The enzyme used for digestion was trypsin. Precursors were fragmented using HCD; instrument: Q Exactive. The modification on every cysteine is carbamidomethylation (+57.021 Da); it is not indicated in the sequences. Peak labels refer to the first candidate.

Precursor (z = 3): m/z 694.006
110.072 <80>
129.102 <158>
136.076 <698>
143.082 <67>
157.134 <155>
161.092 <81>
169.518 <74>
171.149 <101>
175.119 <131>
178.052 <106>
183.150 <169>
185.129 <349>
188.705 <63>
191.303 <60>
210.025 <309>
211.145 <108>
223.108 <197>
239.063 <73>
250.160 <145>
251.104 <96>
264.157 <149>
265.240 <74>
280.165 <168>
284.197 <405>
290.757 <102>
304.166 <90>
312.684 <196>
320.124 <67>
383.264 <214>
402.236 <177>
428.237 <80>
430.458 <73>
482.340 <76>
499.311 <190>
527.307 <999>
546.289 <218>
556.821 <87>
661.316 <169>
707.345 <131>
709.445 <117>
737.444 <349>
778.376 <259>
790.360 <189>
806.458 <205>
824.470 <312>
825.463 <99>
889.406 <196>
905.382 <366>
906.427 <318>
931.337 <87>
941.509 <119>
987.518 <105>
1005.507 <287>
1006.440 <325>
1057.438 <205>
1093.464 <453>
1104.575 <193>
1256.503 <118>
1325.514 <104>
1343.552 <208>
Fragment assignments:
m/z 136.076: imm. Y
m/z 175.119: y1
m/z 183.150: int(PI-CO)
m/z 211.145: int(PI)
m/z 223.108: int(SY-CO)
m/z 251.104: int(SY)
m/z 264.157: b4++
m/z 304.166: y2
m/z 312.684: b5++
m/z 428.237: b3
m/z 499.311: a4
m/z 527.307: b4
m/z 546.289: y4
m/z 661.316: y5
m/z 709.445: a6
m/z 737.444: b6
m/z 790.360: y6
m/z 806.458: b7-H2O
m/z 824.470: b7
m/z 905.382: y7
m/z 1006.440: y8
m/z 1093.464: y9
m/z 1343.552: y11
Assignment: RR[Deamidated]NVPISYSTDEDEIER (0.90) or R[Deamidated]RNVPISYSTDEDEIER (0.05)
The site of the modification is ambiguous.
Modified residues: citrullination on R2
Matched intensity: 52%
Observed mass: 2078.996 Da